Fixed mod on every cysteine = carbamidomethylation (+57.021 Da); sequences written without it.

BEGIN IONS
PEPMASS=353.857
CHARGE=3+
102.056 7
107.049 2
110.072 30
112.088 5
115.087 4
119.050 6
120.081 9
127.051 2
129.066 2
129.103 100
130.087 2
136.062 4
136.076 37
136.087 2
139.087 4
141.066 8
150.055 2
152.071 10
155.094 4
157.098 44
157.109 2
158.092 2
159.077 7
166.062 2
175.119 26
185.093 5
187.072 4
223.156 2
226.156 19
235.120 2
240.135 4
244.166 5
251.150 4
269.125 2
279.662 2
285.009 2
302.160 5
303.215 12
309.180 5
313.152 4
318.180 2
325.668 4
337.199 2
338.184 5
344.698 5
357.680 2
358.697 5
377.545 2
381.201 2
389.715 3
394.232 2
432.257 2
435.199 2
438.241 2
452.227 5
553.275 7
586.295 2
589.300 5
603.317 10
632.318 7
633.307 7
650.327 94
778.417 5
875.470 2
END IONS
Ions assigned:
175.119	y1
338.184	y2
452.227	y3
553.275	y4
650.327	y5
325.668	y5²⁺
778.417	y6
389.715	y6²⁺
875.470	y7
438.241	y7²⁺
185.093	b2
157.109	y1-H2O
158.092	y1-NH3
435.199	y3-NH3
632.318	y5-H2O
633.307	y5-NH3
381.201	y6-NH3²⁺
157.098	a2
226.156	PK internal
313.152	PTN internal
112.088	imm R-NH3
136.076	imm Y
Sequences that fit: {"SPPKPTNYR": "99%"}
Mods: none
Chemical formula: C47H74N14O14
Source protein: DRAP deaminase (NCU17060, V5IKK9)
Protein's organism: Neurospora crassa

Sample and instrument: organism=Neurospora crassa. Sample details: strain: FGSC 2489; genotype: wild type; medium: Vogel's salts, pre-grown on 2% sucrose; treatment: D-xylose; dose: 2 mM; time: 2 minute. The protease here was trypsin. Note that the instrument was Q Exactive.